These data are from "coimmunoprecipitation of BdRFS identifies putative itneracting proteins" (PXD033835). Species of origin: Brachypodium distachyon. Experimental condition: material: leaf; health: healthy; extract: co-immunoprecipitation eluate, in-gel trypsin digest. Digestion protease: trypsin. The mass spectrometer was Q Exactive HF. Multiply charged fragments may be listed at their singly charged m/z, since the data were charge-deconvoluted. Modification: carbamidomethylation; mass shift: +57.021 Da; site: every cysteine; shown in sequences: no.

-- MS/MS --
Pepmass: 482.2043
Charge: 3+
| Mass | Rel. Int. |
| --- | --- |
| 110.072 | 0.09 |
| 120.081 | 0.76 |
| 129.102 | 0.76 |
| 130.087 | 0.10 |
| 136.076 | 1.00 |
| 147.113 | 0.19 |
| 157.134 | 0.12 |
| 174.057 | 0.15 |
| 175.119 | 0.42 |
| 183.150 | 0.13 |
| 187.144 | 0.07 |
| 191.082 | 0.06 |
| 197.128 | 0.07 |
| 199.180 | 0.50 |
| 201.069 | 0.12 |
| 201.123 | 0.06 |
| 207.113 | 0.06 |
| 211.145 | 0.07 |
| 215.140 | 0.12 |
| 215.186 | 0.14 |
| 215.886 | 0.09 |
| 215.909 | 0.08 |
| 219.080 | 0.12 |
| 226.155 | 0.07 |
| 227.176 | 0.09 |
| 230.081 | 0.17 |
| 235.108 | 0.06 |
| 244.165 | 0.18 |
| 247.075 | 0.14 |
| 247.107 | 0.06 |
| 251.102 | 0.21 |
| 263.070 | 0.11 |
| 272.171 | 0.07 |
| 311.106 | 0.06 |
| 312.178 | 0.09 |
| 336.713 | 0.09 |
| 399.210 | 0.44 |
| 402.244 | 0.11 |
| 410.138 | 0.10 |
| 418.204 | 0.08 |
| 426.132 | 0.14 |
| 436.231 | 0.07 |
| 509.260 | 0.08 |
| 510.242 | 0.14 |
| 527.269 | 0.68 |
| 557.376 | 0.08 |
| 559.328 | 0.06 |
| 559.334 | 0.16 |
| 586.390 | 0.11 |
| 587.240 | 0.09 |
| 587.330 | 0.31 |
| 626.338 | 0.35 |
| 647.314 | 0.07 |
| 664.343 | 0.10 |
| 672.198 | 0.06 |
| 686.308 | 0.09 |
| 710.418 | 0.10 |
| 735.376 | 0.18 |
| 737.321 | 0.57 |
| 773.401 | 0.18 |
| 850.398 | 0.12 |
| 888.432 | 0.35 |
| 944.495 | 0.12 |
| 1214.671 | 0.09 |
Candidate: M(ox)DYMDFVQSHR
Conf.: medium
Competing matches: MDYM(ox)DFVQSHR (very low)
Neutral mass: 1443.591 Da
Assigned peaks for the leading candidate:
- immonium Y, 136.076
- immonium F, 120.081
- y4, 527.269
- y3, 399.210
- y1, 175.119
- y7, 888.432
- y5, 626.338
- y6, 773.401
- y8++, 510.242
- b3, 426.132
- internal MD, 247.075
- internal MD-CO, 219.080
- b2, 263.070
- internal DYM, 410.138
- immonium H, 110.072
- y2, 312.178
- y4-H2O, 509.260
- b5, 672.198